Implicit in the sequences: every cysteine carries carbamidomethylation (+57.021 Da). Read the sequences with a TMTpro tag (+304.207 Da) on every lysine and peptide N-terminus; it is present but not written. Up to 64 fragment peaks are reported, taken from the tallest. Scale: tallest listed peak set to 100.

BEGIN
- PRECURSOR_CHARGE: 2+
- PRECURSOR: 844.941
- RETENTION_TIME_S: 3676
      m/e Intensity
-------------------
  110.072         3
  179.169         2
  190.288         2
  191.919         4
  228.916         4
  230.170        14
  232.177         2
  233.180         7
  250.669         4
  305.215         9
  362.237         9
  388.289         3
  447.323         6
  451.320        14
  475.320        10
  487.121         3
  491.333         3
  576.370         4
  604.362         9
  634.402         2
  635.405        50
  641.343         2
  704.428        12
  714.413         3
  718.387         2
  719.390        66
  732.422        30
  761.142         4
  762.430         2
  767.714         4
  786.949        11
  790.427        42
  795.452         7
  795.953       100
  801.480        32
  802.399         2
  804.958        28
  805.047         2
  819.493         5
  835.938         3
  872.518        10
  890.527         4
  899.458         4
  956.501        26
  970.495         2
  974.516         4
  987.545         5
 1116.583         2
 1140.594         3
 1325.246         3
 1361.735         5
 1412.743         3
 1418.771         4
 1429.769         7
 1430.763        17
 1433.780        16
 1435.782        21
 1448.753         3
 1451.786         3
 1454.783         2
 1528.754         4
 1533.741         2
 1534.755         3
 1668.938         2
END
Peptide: GLEDAPS(+79.97)PSK
Probability: 0.98
Alternatives: nothing close
Modifications: phosphorylation on S7
Intensity explained: 63%
Backbone bonds with an ion: 8 of 9
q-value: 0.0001
Protein match: Testis-specific Y-encoded-like protein 4 (Tspyl4, Q8VD63)
Protein's organism: Mus musculus
Peak assignments: p-H3PO4^2+ 795.953, b4 719.390, y3 635.405, b5 790.427, y5-H3PO4 801.480, b7-H3PO4 956.501, y1 451.320, y4-H3PO4 704.428, y6-H3PO4 872.518, b2 475.320, b3 604.362, b1 362.237, tag ion 305.215, a2 447.323, y7-H3PO4 987.545, y5 899.458, a3 576.370, p-H2O^2+ 835.938, b9-H3PO4 1140.594, y6 970.495, a5 762.430, y8-H3PO4 1116.583, y4 802.399

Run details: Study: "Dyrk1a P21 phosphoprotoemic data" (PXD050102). The origin of the sample is Mus musculus. Sample details: material: whole brain; time: postnatal day 21; extract: phosphopeptide immunoaffinity enrichment. Digest: trypsin. Acquisition details: instrument Orbitrap Fusion, fragmentation HCD.